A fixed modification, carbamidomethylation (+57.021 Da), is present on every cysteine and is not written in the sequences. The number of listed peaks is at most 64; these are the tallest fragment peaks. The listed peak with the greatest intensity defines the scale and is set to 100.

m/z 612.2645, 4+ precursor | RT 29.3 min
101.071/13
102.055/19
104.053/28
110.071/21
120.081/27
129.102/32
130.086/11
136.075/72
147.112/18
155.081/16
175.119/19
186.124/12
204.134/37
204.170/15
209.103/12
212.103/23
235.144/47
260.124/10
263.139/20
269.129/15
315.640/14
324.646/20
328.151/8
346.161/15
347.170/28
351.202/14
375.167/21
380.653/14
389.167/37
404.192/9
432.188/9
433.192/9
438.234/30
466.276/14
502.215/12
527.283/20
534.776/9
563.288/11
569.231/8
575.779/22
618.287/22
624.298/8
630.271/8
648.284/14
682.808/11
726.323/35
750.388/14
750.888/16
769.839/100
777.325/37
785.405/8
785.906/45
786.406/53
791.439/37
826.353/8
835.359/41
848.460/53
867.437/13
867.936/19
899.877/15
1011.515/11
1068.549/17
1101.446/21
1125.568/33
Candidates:
- AHHSSQEMSSEYREYADSFGK, 99%
Modifications: none; Molecular formula: C103H148N30O38S; Calculated mass: 2445.0292 Da; Intensity explained: 54%; Observed mass: 2445.029 Da
Assigned peaks: 147.112 -> y1 | 204.134 -> y2 | 351.202 -> y3 | 438.234 -> y4 | 624.298 -> y6 | 618.287 -> y10^2 | 682.808 -> y11^2 | 726.323 -> y12^2 | 769.839 -> y13^2 | 835.359 -> y14^2 | 899.877 -> y15^2 | 209.103 -> b2 | 346.161 -> b3 | 433.192 -> b4 | 648.284 -> b6 | 324.646 -> b6^2 | 777.325 -> b7 | 389.167 -> b7^2 | 129.102 -> y1-H2O | 130.086 -> y1-NH3 | 186.124 -> y2-H2O | 826.353 -> y14-H2O^2 | 328.151 -> b3-H2O | 502.215 -> b5-H2O | 630.271 -> b6-H2O | 315.640 -> b6-H2O^2 | 380.653 -> b7-NH3^2 | 101.071 -> immonium Q | 102.055 -> immonium E | 104.053 -> immonium M | 110.071 -> immonium H | 120.081 -> immonium F | 136.075 -> immonium Y

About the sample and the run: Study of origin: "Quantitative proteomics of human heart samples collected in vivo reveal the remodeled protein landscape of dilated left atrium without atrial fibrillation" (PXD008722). The sample analysed here came from Homo sapiens. The sample: material: right atrium biopsy; clinical group: mitral valve regurgitation; fraction: 2. Proteolysis was carried out with trypsin. Acquisition details: instrument Q Exactive, fragmentation HCD.